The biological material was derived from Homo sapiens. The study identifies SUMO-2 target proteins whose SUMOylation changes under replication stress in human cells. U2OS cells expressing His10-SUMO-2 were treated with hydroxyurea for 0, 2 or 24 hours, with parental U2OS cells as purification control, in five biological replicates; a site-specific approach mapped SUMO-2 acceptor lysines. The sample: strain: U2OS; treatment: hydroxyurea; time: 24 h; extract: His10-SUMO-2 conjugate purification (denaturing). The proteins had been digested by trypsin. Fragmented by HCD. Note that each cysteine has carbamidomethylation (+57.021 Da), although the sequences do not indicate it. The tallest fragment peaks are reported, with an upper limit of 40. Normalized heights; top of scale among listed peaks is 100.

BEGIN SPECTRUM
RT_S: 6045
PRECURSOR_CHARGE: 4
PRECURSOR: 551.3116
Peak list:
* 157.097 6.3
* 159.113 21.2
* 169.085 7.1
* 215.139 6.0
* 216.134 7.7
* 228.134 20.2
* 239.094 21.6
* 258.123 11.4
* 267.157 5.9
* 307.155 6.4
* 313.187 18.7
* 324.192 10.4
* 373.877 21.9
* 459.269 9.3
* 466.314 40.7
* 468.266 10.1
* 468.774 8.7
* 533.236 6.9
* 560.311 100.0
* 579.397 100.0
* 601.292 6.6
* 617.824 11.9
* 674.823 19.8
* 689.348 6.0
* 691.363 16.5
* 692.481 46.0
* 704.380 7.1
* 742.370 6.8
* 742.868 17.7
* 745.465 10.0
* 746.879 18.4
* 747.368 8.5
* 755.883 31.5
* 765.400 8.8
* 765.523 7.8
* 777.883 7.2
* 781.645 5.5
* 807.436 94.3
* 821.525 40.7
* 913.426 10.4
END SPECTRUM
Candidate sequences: {"RPVLLIEFDPSKPFSLTSR": "probable"}
PTMs: none; Chemical formula: C102H164N26O28; Calculated mass: 2201.2208 Da; Precursor error: -1.6 ppm; Share of listed intensity explained: 71%; Bond coverage: 8 of 18; Taxon: Homo sapiens; Neutral mass: 2201.217 Da; Order not shown by the fragments: R1-L4, P10-S11, P13-R19
Annotated peaks: {"807.436": "y7", "468.266": "y8^2 +K", "560.311": "y10^2 +PS", "373.877": "y10^3", "617.824": "y11^2 +D", "691.363": "y12^2 +F", "755.883": "y13^2 +E", "466.314": "b4", "579.397": "b5 +L", "692.481": "b6 +I", "821.525": "b7 +E", "459.269": "y8-H2O^2", "746.879": "y13-H2O^2", "747.368": "y13-NH3^2", "215.139": "int(LT)", "216.134": "int(SK)", "313.187": "int(PSK)"}